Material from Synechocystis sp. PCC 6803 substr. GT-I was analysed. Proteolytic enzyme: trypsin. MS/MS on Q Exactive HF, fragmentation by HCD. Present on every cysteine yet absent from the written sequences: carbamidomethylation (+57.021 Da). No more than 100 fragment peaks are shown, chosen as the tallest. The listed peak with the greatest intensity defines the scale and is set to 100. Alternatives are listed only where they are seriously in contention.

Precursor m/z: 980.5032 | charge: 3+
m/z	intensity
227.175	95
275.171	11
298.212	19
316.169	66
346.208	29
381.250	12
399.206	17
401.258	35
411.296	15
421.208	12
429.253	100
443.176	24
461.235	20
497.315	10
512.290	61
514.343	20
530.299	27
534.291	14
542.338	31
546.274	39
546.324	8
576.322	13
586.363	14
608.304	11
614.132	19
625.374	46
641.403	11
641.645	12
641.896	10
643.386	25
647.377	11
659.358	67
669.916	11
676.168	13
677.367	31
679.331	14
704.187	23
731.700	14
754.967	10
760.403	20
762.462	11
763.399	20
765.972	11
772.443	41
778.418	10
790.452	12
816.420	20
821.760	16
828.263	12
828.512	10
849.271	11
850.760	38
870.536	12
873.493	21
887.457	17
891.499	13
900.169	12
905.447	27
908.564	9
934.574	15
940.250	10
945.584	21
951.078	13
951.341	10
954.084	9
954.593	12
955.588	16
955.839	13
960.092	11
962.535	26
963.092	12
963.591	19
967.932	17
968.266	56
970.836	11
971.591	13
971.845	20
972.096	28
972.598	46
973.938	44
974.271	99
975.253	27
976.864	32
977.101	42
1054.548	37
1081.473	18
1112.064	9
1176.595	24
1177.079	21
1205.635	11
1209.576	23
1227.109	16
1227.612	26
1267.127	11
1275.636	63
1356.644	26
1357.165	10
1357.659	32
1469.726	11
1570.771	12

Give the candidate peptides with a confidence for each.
{"ILYPTEDPDVLLTIFKDDATAFN[Deamidated]AQK": "confident"}

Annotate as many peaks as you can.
{"b2": 227.175, "y23++": 1275.636, "y23+++": 850.760, "y19++": 1054.548, "y24++ iso1": 1357.659, "y3": 346.208, "y22++ iso1": 1227.612, "y12": 1356.644, "y21++": 1176.595, "y11": 1209.576, "y4": 461.235, "y10": 1081.473, "y22++": 1227.109, "y14": 1570.771, "y13": 1469.726, "y2": 275.171, "y5": 608.304, "y23-NH3++": 1267.127, "y24++": 1357.165, "y20++": 1112.064}